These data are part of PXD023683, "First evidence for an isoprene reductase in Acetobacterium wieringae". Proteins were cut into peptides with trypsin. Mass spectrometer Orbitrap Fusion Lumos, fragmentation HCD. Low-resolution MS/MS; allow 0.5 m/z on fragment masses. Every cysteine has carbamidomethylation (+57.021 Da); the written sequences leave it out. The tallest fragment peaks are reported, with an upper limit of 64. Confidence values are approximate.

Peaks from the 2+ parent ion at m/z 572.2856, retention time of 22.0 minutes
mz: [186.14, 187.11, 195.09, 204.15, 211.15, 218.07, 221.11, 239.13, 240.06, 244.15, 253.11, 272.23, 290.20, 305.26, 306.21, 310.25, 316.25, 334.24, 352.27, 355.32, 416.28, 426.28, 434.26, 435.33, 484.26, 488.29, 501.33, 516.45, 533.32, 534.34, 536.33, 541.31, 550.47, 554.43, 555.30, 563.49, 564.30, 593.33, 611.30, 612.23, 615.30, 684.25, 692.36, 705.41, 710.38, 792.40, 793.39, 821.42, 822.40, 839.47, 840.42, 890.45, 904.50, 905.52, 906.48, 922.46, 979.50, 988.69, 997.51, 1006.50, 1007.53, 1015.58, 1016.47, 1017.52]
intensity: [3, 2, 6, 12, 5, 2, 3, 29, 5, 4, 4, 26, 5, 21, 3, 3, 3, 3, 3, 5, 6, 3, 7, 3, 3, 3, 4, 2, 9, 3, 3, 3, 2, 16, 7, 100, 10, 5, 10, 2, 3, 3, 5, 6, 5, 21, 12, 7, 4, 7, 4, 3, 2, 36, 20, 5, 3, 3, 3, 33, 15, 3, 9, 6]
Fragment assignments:
204.15,y2 +GK
305.26,y3 +T
434.26,y4 +E
533.32,y5 +V
705.41,y7 +GD
792.40,y8 +S
905.52,y9 +I
1006.50,y10 +T
239.13,b2 +HT
352.27,b3 +I
611.30,b6 +SGD
710.38,b7 +V
839.47,b8 +E
997.51,b10 +TG
186.14,y2-H2O
416.28,y4-H2O
221.11,b2-H2O
334.24,b3-H2O
593.33,b6-H2O
692.36,b7-H2O
821.42,b8-H2O
922.46,b9-H2O
979.50,b10-H2O
211.15,a2
563.49,precursor-H2O++
435.33,y4 M+1
534.34,y5 M+1
612.23,b6 M+1
793.39,y8 M+1
822.40,b8-H2O M+1
840.42,b8 M+1
906.48,y9 M+1
1007.53,y10 M+1
Best match: HTISGDVETGK
Confidence: 0.99
Modifications: none
Precursor mass error: -0.1 ppm
Explained intensity: 72%
Cleavages seen: 9 of 10
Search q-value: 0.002
Observed mass: 1142.557 Da
Specificity: one end was not made by the enzyme
Stretches of unproven order: G5-D6